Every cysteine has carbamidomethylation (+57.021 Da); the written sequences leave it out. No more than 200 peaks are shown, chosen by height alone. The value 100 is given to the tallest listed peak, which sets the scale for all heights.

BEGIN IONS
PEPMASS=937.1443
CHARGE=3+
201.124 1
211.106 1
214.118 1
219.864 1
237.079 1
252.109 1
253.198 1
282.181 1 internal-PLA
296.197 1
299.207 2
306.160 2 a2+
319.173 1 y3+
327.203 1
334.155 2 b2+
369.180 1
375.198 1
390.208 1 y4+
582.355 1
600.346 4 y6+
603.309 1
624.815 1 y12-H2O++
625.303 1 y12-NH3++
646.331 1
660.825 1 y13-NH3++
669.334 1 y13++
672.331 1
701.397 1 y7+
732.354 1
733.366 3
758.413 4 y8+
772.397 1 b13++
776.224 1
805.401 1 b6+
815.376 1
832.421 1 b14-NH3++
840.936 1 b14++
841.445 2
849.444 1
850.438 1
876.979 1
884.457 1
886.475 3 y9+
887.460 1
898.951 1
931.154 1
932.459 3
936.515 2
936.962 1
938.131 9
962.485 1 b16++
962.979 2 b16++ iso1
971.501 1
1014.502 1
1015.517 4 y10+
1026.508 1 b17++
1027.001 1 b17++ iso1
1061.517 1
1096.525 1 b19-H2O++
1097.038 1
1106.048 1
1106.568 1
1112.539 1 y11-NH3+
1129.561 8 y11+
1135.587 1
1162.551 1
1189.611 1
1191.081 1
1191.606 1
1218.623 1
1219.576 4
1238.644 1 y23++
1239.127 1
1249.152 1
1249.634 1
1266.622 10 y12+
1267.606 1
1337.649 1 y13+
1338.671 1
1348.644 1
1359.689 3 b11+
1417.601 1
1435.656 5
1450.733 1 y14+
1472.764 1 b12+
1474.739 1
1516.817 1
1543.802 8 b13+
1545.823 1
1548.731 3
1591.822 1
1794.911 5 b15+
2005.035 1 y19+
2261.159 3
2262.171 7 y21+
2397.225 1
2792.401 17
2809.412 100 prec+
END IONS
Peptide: WFVDTRPWSLALAHNEQGTPLAGSR (fairly confident, 90%)
Monoisotopic mass: 2808.4096 Da | Backbone bonds with an ion: 14 of 24 | Taxon: Nematostella vectensis | Residues the ladder does not order: W1-F2, V3-D4, T5-R6, P7-A11, P20-L21, G23-R25

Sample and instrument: The sample was prepared from Nematostella vectensis. Proteins were proteolysed with trypsin. Instrument = Q Exactive. Fragments with a clear isotope pattern were recalculated as singly charged ions.